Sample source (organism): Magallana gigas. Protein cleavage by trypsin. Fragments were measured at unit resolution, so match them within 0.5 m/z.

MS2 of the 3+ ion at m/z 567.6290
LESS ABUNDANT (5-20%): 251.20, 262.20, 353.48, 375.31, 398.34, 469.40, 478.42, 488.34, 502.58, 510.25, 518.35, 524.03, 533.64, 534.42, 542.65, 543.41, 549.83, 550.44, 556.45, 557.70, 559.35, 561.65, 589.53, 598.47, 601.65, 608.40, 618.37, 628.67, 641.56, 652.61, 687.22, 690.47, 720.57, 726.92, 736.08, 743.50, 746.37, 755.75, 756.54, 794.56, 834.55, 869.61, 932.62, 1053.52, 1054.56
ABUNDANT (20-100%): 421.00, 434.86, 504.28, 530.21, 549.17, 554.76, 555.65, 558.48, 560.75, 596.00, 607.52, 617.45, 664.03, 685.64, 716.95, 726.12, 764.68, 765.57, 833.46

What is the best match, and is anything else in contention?
LHFLHGYSEELLSR
Estimated probability: 99%

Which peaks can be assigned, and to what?
726.12 (y(12)²⁺); 530.21 (y(13)³⁺); 607.52 (b(10)²⁺); 664.03 (b(11)²⁺); 596.00 (y(10)²⁺); 833.46 (y(7)); 617.45 (y(5)); 434.86 (b(7)²⁺); 716.95 (y(12)-H2O²⁺); 251.20 (b(2)); 488.34 (y(4)); 375.31 (y(3)); 746.37 (y(6)); 720.57 (b(12)²⁺); 478.42 (b(8)²⁺); 794.56 (y(13)²⁺); 834.55 (y(7) 13C); 652.61 (y(11)²⁺); 1053.52 (y(9)); 398.34 (b(3)); 518.35 (y(9)-H2O²⁺); 469.40 (b(8)-H2O²⁺); 618.37 (y(5) 13C); 353.48 (b(6)²⁺); 1054.56 (y(9) 13C); 262.20 (y(2)); 598.47 (b(10)-H2O²⁺)